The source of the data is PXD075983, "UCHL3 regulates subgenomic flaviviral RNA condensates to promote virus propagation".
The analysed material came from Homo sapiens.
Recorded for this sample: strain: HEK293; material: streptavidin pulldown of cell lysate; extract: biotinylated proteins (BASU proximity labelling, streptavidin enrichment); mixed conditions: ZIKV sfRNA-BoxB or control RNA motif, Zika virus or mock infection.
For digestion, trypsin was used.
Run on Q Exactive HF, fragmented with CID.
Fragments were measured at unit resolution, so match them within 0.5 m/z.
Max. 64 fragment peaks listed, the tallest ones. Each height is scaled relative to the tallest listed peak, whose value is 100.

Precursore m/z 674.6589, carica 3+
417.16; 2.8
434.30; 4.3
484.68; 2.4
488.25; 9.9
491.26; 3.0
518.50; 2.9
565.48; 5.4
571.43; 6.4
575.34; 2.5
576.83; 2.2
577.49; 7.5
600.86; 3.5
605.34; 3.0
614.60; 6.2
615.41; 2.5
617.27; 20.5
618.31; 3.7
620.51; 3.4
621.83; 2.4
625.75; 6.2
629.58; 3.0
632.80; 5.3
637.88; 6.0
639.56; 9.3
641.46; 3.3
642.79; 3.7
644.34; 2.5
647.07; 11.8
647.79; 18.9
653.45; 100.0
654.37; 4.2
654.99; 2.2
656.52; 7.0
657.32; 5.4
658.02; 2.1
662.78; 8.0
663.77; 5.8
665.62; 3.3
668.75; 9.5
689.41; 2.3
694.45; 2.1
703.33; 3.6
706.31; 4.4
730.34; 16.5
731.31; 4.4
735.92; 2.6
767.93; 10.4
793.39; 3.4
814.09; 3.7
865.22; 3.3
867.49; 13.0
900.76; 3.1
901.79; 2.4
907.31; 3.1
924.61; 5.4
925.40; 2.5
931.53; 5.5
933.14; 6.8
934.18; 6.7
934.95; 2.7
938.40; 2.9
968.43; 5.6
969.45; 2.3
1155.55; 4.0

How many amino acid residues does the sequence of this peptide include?
Residue count: 15.

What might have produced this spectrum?
1. (tmtpro)-GENTSNM(ox)THLEAQNR [almost certain]

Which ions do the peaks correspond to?
y3 +QNR at 417.16, y4 +A at 488.25, y5 +E at 617.27, y6 +L at 730.34, y7^2 +H at 434.30, y8 +T at 968.43, y8^2 at 484.68, b2 +(tmtpro)-GE at 491.26, b3 +N at 605.34, b4 +T at 706.31, b5 +S at 793.39, b8 +NM(ox)T at 1155.55, b9^2 +H at 647.07, b10^2 +L at 703.33, b11^2 +E at 767.93, y7 or b13^2 at 867.49, precursor-H2O^3 at 668.75, y5 M+1 at 618.31, y6 M+1 at 731.31, y8 M+1 at 969.45

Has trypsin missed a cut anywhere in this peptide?
No missed sites.

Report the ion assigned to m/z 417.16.
The identity of the m/z 417.16 peak is y3: the last 3 residues (QNR), charge 1+.

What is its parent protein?
PDZ and LIM domain protein 1 (PDLIM1, O00151), residues 55 to 69.